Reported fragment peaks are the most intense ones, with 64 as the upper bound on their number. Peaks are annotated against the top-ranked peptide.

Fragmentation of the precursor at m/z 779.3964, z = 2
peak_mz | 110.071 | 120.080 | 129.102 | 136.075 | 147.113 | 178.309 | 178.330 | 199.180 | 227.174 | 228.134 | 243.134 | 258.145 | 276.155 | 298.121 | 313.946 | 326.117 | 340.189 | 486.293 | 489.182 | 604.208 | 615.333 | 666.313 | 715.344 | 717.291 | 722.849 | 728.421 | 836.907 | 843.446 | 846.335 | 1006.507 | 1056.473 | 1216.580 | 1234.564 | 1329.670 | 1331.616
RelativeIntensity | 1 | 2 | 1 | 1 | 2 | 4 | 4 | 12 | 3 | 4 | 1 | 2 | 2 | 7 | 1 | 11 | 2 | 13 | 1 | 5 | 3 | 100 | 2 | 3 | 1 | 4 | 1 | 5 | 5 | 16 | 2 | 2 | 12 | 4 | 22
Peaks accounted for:
129.102 y1-H2O+
136.075 imm Y
147.113 y1+
199.180 a2+
227.174 b2+
243.134 IE internal
258.145 y2-H2O+
276.155 y2+
298.121 PC(nem)-CO internal
326.117 PC(nem) internal
340.189 IEP internal
486.293 y4+
489.182 PC(nem)Y internal
604.208 PC(nem)YD internal
615.333 y5+
666.313 y10++
715.344 b5+
717.291 PC(nem)YDI internal
722.849 y11++
728.421 y6+
843.446 y7+
846.335 PC(nem)YDIE internal
1006.507 y8+
1234.564 y9+
1331.616 y10+
Proposed sequence: LIPC(nem)YDIEPIEK (confidence 0.99)
Observed mass: 1556.778 Da | Order taken from the database: P9-I10

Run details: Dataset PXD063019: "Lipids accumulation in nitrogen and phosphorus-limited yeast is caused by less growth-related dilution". Species in the dataset: Yarrowia lipolytica and Rhodotorula toruloides. Experimental condition: strain: IFO0880; material: cells; method: label-free data-dependent acquisition, Orbitrap Fusion Lumos. The enzyme used for digestion was trypsin. Acquired with HCD fragmentation.